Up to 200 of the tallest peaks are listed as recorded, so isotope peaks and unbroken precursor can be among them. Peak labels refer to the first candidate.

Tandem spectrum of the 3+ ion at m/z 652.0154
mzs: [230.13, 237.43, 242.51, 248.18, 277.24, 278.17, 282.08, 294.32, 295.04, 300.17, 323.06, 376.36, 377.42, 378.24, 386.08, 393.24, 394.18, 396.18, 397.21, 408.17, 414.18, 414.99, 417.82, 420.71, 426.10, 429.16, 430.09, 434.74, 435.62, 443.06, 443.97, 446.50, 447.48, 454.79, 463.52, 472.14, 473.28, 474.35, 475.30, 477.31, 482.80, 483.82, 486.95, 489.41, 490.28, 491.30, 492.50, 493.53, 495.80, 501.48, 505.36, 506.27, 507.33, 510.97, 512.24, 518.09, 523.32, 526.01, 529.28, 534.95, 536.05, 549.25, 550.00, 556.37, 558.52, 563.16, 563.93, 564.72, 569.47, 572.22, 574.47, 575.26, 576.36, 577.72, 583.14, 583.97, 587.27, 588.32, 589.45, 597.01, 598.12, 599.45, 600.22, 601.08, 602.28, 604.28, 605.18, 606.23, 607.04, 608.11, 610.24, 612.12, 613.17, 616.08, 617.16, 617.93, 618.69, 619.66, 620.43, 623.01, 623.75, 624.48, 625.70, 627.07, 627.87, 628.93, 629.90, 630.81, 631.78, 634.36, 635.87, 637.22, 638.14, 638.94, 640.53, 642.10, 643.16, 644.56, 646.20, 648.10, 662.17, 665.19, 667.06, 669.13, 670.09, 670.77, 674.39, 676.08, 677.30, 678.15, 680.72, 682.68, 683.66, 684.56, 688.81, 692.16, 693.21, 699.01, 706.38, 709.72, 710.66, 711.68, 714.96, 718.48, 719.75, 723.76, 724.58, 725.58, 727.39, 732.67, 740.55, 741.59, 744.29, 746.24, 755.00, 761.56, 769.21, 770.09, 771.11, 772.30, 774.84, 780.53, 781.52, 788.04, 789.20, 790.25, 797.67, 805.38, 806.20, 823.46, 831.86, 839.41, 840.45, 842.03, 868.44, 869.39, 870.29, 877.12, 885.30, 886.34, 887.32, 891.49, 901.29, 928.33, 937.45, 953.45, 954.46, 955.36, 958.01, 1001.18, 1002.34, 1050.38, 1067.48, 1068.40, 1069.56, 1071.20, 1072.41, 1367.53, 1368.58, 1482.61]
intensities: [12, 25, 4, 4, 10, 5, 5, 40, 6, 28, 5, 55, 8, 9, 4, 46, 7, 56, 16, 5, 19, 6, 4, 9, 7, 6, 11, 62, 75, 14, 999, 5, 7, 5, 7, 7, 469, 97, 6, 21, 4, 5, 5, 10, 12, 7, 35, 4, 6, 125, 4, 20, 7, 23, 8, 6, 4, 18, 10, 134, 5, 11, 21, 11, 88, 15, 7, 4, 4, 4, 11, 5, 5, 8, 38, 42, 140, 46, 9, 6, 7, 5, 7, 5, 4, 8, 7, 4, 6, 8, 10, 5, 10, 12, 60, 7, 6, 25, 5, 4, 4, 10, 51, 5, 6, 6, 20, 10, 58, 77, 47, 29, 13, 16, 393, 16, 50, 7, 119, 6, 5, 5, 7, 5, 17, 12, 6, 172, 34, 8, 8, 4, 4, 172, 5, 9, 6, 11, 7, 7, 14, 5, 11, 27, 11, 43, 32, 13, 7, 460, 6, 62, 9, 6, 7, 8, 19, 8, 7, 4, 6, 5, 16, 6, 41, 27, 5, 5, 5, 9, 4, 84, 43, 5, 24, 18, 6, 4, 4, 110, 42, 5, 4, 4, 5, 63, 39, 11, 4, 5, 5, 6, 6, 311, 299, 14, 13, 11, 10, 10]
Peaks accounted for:
m/z 473.28: y_2 +PK[+229.1629]
m/z 587.27: y_3 +N
m/z 294.32: y_3^2
m/z 789.20: y_5 +N[+0.9840]S
m/z 886.34: y_6 +P
m/z 443.97: y_6^2
m/z 501.48: y_7^2 +D
m/z 558.52: y_8^2 +N
m/z 393.24: b_1 +[+229.1629]-Y
m/z 839.41: b_5
m/z 953.45: b_6 +N
m/z 477.31: b_6^2
m/z 1068.40: b_7 +D
m/z 534.95: b_7^2
m/z 583.14: b_8^2 +P
m/z 640.53: b_9^2 +N[+0.9840]
m/z 684.56: b_10^2 +S
m/z 868.44: y_6-H2O
m/z 434.74: y_6-H2O^2
m/z 732.67: b_11-H2O^2
m/z 646.20: precursor-H2O^3
m/z 394.18: b_1 isotope
m/z 474.35: y_2 isotope
m/z 588.32: y_3 isotope
m/z 840.45: b_5 isotope
m/z 887.32: y_6 isotope
m/z 954.46: b_6 isotope
Suggested sequence: [+229.1629]-YLGLYNDPN[+0.9840]SNPK[+229.1629], probability 90%
PTMs: a TMT 6/10/11-plex tag on the N-terminus, deamidation on N9 and a TMT 6/10/11-plex tag on K13 | Molecular formula: C83[13C]8H138N18[15N]2O27 | Precursor mass error: -0.3 ppm | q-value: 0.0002 | Protein: Electrogenic aspartate/glutamate antiporter SLC25A12, mitochondrial (Slc25a12, Q8BH59) | Protein's organism: Mus musculus | Order not shown by the fragments: L2-Y5, P12-K13

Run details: The sample originates from Mus musculus. Digestion: trypsin. The spectra were recorded with CID fragmentation. Fragment tolerance: 0.5 m/z.